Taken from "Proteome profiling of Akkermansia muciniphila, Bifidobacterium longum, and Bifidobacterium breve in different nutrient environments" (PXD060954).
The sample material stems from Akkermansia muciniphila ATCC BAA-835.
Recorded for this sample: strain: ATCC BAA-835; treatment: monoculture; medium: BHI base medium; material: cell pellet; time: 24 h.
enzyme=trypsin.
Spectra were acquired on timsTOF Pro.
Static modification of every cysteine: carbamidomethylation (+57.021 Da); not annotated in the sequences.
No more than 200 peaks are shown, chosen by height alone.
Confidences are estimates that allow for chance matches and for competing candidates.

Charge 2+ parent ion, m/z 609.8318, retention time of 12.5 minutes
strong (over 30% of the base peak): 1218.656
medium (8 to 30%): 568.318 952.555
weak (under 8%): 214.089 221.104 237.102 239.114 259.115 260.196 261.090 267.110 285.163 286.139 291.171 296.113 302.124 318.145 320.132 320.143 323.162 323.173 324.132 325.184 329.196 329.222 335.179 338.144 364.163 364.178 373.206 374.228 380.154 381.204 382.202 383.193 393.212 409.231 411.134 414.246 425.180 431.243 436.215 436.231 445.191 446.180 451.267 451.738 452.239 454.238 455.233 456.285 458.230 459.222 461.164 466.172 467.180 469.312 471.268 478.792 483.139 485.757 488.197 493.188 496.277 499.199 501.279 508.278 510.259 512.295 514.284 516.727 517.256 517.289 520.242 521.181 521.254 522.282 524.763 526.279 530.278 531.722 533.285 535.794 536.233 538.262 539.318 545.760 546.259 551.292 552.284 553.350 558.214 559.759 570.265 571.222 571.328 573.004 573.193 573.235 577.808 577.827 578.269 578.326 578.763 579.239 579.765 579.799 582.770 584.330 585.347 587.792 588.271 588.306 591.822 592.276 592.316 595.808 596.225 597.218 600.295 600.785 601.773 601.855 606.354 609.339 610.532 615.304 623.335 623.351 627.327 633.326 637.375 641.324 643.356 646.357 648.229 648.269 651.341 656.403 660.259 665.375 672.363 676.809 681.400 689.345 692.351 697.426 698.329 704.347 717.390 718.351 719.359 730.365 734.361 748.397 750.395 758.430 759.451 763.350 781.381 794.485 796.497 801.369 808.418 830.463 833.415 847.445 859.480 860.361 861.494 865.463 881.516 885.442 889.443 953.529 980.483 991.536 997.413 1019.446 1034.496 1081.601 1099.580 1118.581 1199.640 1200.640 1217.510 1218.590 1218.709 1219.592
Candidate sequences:
#1 HEASILPGPAAR, 0.99
PTMs: none
Chemical formula: C53H87N17O16
Monoisotopic mass: 1217.6517 Da
Bond coverage: 9 of 11
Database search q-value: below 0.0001
Source protein: MotA/TolQ/ExbB proton channel (Amuc_0287, B2UMS3)
Protein's organism: Akkermansia muciniphila
Measured neutral mass: 1217.649 Da
Matched peaks:
1218.656 precursor
568.318 y(6)
952.555 y(10)
651.341 b(6)
681.400 y(7)
1081.601 y(11)
267.110 b(2)
881.516 y(9)
538.262 b(5)
338.144 b(3)
794.485 y(8)
425.180 b(4)
471.268 y(5)
748.397 b(7)
414.246 y(4)
520.242 b(5)-H2O
551.292 y(6)-NH3
633.326 b(6)-H2O
320.132 b(3)-H2O
239.114 a(2)
454.238 y(5)-NH3
452.239 b(9)^2 M+1
451.738 b(9)^2
623.351 a(6)
323.173 PGPA internal